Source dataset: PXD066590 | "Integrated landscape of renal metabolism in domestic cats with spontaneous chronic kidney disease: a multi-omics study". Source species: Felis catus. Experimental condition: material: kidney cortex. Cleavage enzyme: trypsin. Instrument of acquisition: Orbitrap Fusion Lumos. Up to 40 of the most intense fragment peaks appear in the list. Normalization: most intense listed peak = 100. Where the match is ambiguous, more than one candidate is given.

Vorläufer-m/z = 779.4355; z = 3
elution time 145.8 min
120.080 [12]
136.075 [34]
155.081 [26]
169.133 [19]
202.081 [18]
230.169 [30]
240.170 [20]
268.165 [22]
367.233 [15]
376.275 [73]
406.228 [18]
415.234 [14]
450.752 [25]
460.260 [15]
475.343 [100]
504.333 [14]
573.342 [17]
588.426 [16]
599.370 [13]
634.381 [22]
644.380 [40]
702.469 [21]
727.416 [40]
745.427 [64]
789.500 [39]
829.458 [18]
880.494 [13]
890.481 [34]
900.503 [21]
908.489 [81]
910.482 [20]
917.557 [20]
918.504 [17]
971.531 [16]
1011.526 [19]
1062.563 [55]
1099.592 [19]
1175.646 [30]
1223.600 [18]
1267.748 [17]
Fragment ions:
120.080: immonium F
230.169: whole tag
376.275: y1
504.333: y2
599.370: b3
829.458: b5
900.503: b6
910.482: y6
971.531: b7
1011.526: y7
1099.592: b8
Proposed peptide: [TMT6plex]-QIQTEAAQLLTGFSDQK[TMT6plex]
Reliability: high
Mods: a TMT 6/10/11-plex tag on the N-terminus and a TMT 6/10/11-plex tag on K17
Calculated mass: 2335.2789 Da
Cleavages seen: 9 of 16
Taxon: Felis catus